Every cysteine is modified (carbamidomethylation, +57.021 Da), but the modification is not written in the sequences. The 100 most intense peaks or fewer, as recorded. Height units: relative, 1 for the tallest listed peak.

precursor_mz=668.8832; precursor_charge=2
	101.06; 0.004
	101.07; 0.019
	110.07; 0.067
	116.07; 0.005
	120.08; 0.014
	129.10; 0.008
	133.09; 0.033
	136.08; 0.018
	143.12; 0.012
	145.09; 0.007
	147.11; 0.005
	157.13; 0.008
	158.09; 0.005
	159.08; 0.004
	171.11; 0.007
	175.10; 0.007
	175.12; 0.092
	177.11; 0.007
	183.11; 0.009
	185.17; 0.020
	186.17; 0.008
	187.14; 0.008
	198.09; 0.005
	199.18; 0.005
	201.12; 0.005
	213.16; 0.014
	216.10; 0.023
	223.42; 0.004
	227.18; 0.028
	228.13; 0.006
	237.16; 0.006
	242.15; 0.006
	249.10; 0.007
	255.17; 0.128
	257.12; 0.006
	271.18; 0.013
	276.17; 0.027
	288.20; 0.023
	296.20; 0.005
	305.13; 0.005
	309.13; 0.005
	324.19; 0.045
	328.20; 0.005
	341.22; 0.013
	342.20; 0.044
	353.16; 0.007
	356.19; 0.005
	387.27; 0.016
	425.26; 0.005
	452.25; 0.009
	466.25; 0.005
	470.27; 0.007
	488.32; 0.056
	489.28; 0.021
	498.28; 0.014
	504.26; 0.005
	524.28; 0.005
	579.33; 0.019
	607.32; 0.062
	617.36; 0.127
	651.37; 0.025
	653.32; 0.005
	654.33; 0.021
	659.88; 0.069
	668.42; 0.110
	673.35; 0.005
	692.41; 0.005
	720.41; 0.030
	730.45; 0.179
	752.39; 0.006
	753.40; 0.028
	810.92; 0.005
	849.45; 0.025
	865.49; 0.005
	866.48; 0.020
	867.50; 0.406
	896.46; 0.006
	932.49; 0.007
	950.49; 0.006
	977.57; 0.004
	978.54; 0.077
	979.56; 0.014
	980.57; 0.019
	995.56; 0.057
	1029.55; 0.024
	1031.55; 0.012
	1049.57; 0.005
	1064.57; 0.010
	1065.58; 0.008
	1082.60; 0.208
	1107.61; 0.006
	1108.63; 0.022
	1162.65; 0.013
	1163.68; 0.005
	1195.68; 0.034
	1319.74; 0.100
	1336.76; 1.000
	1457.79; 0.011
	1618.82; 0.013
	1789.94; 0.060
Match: [Formyl]-LLSQHLETVIR (0.85)
PTMs: formylation on the N-terminus | Elemental formula: C59H101N17O18 | Mass error: +0.6 ppm | Protein: Phragmoplastin DRP1C (DRP1C, Q8LF21) | Location: 287-297
Assigned peaks: 101.07 -> imm. Q | 110.07 -> imm. H | 158.09 -> y1-17 | 175.12 -> y1 | 183.11 -> internal LS-18 | 185.17 -> internal VI-28 | 198.09 -> internal SQ-18 | 201.12 -> internal LS | 213.16 -> internal VI | 216.10 -> internal SQ | 227.18 -> a2 | 237.16 -> b2-18 | 255.17 -> b2 | 271.18 -> y2-17 | 288.20 -> y2 | 324.19 -> b3-18 | 342.20 -> b3 | 353.16 -> internal SQH | 387.27 -> y3 | 425.26 -> y7-18^2 | 452.25 -> b4-18 | 470.27 -> b4 | 488.32 -> y4 | 489.28 -> y8-18^2 | 498.28 -> y8^2 | 579.33 -> a5 | 607.32 -> b5 | 617.36 -> y5 | 659.88 -> precursor-18^2 | 692.41 -> a6 | 720.41 -> b6 | 730.45 -> y6 | 849.45 -> b7 | 867.50 -> y7 | 932.49 -> b8-18 | 950.49 -> b8 | 978.54 -> y8-17 | 995.56 -> y8 | 1031.55 -> b9-18 | 1049.57 -> b9 | 1082.60 -> y9 | 1162.65 -> b10 | 1195.68 -> y10 | 1336.76 -> precursor

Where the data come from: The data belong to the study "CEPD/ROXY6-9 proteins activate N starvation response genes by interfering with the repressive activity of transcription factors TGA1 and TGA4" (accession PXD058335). This one is from Arabidopsis thaliana. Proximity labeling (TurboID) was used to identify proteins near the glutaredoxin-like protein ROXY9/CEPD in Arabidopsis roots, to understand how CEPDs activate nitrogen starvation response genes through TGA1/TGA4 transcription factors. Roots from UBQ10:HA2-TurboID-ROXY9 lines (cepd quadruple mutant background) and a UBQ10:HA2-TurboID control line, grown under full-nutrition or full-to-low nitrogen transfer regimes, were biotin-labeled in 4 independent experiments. Conditions of this sample: strain: Col-0; material: root; treatment: biotin 150 µM, 1 h; extract: streptavidin pull-down of biotinylated proteins. For digestion, trypsin was used. Instrument | Q Exactive HF. Multiply charged fragments may be listed at their singly charged m/z, since the data were charge-deconvoluted.